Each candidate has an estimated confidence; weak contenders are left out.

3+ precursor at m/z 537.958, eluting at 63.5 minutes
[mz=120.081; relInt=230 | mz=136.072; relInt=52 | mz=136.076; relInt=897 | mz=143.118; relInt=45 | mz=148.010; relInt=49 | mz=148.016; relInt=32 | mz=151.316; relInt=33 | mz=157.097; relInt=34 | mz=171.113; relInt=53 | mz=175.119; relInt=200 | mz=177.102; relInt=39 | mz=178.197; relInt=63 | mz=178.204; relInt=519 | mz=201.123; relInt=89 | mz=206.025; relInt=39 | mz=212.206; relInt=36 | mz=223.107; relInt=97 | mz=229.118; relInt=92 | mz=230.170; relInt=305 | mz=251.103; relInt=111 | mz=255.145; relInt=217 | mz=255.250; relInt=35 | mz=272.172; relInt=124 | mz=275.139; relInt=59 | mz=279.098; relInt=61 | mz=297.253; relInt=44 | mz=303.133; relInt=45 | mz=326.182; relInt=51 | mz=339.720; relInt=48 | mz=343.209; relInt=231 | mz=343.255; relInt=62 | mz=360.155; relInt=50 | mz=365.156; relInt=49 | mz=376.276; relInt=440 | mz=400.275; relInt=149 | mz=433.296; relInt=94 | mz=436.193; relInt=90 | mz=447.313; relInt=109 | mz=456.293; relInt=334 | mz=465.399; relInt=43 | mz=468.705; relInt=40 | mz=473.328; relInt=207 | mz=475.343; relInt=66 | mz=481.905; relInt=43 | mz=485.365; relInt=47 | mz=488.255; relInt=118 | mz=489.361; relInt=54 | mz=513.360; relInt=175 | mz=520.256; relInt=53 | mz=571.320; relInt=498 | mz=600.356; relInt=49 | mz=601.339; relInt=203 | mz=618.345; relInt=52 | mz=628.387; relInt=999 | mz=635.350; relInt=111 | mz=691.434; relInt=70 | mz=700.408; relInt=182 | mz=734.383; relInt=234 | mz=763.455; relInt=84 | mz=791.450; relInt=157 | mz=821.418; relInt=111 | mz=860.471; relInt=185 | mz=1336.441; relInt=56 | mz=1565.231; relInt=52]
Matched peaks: 175.12 = y(1) +R | 272.17 = y(2) +P | 343.21 = y(3) +A | 456.29 = y(4) +L | 571.32 = y(5) +D | 734.38 = y(6) +Y | 821.42 = y(7) +S | 343.26 = b(1) +(tmt)-L | 400.28 = b(2) +G | 513.36 = b(3) +L | 628.39 = b(4) +D | 791.45 = b(5) +Y | 255.15 = y(2)-NH3 | 326.18 = y(3)-NH3 | 860.47 = b(6)-H2O | 485.37 = a(3) | 763.46 = a(5) | 143.12 = internal GL-CO | 171.11 = internal GL | 201.12 = internal LD-CO | 223.11 = internal YS-CO | 229.12 = internal LD | 251.10 = internal YS | 279.10 = internal DY | 136.08 = immonium Y | 230.17 = tag ion
Top candidate: (tmt)-LGLDYSYDLAPR
Probability: 99%
Alternatives: none
Monoisotopic mass: 1610.8507 Da
Cleavages seen: 11 of 11
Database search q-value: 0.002
Source protein: Phospholipase B-like 1 (Plbd1, Q8VCI0)
Location: 423-434
Protein's organism: Mus musculus
Measured neutral mass: 1610.852 Da
Residues whose order the peaks leave open: none

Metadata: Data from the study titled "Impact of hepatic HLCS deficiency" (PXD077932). The origin of the sample is Mus musculus. Sample details: run type: fraction series; material: liver; genotype: Hlcs floxed; time: 24 h fasted; tmt mix: eGFP-injected control and iCre-injected Hlcs liver knockout; fraction: 5. The sample was digested using trypsin. The mass spectrometer used was Orbitrap Fusion Lumos, with HCD as the fragmentation method.